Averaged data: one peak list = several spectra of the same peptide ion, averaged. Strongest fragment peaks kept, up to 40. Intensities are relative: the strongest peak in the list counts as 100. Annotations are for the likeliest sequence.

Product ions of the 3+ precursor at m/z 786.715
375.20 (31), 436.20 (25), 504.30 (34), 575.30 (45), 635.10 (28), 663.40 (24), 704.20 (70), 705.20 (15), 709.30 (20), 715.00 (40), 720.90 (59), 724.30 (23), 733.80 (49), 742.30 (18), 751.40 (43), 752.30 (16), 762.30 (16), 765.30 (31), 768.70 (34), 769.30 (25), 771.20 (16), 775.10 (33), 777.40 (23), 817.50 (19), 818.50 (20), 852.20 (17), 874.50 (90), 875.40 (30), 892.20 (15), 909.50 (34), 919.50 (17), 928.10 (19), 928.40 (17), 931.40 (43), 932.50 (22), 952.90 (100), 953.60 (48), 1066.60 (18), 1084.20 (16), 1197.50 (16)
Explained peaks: 375.20 is y3 +AER | 504.30 is y4 +E | 575.30 is y5 +A | 704.20 is y6 +E | 817.50 is y7 +I | 874.50 is y8 +G | 852.20 is y16^2+ | 909.50 is y17^2+ +D | 952.90 is y18^2+ +S | 769.30 is b8 | 1197.50 is b12 | 771.20 is b16^2+ | 928.10 is b19^2+ +IEA | 436.20 is b5-H2O | 733.80 is b15-H2O^2+ | 762.30 is b16-H2O^2+ | 705.20 is y6 13C | 875.40 is y8 13C
Peptide candidates: {"Q[-17.0265]SPSASDIESVLSTVGIEAEAER": "confident, 99%"}
PTMs: cyclisation to pyroglutamate on Q1; Theoretical neutral mass: 2357.1234 Da; Protein match: Large ribosomal subunit protein P2B (rpp202, P17478); Order not fixed by the main ion series: Q1-A5, E9-L12, S13-V15, A21-R23

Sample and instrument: The sample was taken from Schizosaccharomyces pombe. Peptides were fragmented with CID. Fragments were measured at unit resolution, so match them within 0.5 m/z.